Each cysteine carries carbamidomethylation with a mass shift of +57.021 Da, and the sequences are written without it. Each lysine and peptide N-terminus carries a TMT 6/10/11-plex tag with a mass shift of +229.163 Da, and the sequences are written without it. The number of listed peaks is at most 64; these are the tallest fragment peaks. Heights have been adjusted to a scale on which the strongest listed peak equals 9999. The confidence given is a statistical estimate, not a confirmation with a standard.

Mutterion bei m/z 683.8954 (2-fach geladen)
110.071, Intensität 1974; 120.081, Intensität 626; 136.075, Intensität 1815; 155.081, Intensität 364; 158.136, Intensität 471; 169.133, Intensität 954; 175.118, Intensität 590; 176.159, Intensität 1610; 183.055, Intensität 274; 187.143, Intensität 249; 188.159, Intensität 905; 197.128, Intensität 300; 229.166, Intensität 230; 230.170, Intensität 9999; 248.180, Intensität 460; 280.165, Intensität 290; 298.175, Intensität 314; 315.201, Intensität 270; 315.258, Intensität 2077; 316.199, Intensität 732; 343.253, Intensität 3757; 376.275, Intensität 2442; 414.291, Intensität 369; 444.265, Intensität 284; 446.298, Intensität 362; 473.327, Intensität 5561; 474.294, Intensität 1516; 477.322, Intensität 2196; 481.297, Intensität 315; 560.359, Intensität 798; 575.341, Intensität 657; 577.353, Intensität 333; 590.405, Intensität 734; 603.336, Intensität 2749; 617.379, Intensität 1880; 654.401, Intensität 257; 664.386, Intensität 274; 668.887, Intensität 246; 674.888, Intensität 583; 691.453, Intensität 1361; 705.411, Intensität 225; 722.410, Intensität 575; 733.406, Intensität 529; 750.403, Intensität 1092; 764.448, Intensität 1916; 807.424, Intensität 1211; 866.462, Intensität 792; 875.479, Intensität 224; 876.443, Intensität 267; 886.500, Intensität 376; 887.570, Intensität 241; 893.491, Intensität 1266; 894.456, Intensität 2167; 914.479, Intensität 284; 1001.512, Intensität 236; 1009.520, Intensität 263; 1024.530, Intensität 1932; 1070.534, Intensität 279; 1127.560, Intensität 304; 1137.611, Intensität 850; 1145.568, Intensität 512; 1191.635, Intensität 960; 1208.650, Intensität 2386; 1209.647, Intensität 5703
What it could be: {"LMEFGSPK": "very high"}
Mods: only the fixed ones; Chemical formula: C57[13C]8H105N11[15N]2O16S; Calculated monoisotopic mass: 1365.7732 Da; Bonds covered: 7 of 7; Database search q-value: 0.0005; From protein: Ion transport domain-containing protein (NEMVEDRAFT_v1g217023, A7ST04); Location: 535-542; Species: Nematostella vectensis; Stretches of unproven order: none
Identified fragments: y(1) 376.275; y(2) 473.327; y(3) 560.359; y(4) 617.379; y(5) 764.448; y(6) 893.491; y(7) 1024.530; b(1) 343.253; b(2) 474.294; b(3) 603.336; b(4) 750.403; b(5) 807.424; b(6) 894.456; y(6)-H2O 875.479; b(6)-H2O 876.443; a(1) 315.258; a(2) 446.298; a(3) 575.341; a(4) 722.410; a(6) 866.462; precursor-H2O++ 674.888; immonium F 120.081; whole tag 230.170

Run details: The sample under study is from Nematostella vectensis. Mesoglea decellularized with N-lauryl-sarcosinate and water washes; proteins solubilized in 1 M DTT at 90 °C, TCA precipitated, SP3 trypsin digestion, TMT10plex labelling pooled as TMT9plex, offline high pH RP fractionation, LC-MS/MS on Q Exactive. Recorded for this sample: material: decellularized mesoglea (extracellular matrix). Digestion: trypsin. The data come from Q Exactive.